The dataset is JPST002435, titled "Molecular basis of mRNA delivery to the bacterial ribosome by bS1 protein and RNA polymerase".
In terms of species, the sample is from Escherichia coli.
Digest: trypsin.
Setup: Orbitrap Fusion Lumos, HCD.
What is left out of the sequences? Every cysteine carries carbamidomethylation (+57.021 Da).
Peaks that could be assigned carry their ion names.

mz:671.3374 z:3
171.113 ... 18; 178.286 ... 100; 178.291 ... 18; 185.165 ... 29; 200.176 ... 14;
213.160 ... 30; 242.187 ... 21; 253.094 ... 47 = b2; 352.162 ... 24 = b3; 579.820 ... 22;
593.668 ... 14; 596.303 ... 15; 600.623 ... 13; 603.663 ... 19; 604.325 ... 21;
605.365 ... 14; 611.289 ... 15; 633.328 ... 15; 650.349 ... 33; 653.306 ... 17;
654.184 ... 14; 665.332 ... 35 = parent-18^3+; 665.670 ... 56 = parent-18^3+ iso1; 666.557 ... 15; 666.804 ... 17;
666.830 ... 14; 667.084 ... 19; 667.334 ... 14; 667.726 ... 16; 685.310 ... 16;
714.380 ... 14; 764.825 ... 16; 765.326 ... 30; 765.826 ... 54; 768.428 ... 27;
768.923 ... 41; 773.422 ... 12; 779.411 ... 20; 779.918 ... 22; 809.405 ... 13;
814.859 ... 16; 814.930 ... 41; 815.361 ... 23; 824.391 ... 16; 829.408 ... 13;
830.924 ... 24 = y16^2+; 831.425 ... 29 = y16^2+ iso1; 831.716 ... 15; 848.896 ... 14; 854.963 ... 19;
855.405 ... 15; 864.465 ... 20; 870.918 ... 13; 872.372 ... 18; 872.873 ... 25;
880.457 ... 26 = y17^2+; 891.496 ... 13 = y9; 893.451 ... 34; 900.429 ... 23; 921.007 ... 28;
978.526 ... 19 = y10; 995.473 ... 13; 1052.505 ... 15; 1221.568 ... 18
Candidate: DHVTLGE[+14.0157]MHSGLDFAAAVK
Estimated confidence: outside chance, 35%
Alternative assignments: something unlisted - favoured, 65%